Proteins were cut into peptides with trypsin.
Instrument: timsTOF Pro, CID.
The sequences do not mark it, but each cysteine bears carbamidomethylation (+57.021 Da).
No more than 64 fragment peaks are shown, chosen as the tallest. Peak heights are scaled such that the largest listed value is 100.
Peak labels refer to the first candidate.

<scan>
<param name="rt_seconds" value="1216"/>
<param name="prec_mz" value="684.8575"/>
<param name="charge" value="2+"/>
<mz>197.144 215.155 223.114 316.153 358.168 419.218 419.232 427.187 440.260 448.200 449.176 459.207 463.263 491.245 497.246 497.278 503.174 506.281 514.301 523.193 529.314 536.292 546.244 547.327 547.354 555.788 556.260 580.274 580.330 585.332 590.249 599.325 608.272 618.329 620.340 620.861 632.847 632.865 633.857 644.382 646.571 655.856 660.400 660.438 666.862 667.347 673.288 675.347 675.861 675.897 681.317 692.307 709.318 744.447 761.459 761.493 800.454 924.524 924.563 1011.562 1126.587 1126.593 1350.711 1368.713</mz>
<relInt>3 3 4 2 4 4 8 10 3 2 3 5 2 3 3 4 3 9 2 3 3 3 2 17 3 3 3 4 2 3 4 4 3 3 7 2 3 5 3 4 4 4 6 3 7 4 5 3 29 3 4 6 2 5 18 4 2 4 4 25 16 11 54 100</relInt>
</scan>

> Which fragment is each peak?
1368.713 [p]; 675.861 [p-18^2]; 1011.562 [y9]; 761.459 [y7]; 547.327 [y5]; 1126.587 [y10]; 427.187 [b4-18]; 506.281 [y9^2]; 419.232 [y4]; 620.340 [y11^2]; 660.400 [y6]; 924.524 [y8]; 590.249 [b5-18]; 497.278 [y9-18^2]; 681.317 [a6]; 358.168 [b3]; 529.314 [y5-18]; 608.272 [b5]; 316.153 [LDS internal]; 709.318 [b6]

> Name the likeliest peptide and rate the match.
ELDSYTIKGTNK (99%)

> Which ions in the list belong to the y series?
y4, y5, y6, y7, y8, y9, y10 and y11.

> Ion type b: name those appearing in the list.
b3, b5 and b6.

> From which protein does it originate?
Chromatin remodeling protein EBS (EBS, F4JL28), residues 18 to 29 (not unique: other genes encoding it, 3).